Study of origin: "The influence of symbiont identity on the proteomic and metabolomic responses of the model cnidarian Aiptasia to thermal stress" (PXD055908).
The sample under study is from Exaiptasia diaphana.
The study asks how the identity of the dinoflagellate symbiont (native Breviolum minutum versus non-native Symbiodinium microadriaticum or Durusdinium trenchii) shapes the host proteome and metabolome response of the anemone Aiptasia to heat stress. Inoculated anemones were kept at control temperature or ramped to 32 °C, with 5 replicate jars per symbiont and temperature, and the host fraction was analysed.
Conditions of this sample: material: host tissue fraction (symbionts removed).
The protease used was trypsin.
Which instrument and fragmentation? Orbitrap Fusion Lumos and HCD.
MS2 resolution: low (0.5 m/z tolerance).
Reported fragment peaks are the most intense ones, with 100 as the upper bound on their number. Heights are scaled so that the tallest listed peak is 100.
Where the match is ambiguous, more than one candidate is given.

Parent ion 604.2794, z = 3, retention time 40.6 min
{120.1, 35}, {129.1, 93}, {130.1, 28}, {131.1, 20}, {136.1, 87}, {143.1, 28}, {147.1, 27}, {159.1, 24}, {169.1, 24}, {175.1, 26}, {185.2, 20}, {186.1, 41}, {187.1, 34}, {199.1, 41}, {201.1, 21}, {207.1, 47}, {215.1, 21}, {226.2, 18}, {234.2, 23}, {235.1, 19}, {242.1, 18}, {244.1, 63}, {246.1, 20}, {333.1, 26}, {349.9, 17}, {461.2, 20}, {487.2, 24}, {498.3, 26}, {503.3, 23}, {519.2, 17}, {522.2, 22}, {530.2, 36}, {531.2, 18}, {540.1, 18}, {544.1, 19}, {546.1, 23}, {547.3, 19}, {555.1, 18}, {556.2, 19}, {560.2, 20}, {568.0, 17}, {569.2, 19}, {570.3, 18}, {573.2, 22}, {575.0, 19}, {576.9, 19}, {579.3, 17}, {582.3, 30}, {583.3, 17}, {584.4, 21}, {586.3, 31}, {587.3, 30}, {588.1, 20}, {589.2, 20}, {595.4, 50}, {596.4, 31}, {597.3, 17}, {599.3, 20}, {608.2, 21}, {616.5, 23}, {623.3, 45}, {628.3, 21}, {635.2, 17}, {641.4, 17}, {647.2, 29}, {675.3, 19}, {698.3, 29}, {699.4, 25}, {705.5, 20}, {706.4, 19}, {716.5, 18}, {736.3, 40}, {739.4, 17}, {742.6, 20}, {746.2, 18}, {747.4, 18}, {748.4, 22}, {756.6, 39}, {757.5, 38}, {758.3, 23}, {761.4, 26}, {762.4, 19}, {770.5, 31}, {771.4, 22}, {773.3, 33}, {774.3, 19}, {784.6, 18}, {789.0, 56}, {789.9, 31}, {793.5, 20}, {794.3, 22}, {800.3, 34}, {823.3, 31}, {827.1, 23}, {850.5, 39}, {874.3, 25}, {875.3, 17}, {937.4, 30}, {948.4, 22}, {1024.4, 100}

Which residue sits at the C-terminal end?
Arginine (R).

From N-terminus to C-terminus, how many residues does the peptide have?
It has 17 residues.

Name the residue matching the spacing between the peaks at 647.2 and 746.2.
Taking the difference yields 99.0, in agreement with valine (V), residue mass 99.1.

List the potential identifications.
- AYGSSIHDSM[Oxidation]VC[Carbamidomethyl]AGLAR (0.95)

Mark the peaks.
136.1 immonium Y, 175.1 y1, 207.1 a2, 246.1 y2, 487.2 y5, 579.3 b6, 647.2 y6, 698.3 b13++ or b7-H2O, 746.2 y7, 789.0 y15++

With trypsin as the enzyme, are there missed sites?
None were missed.

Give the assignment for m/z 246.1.
At m/z 246.1 the ion is y2, which denotes the last 2 residues (AR), charge 1+.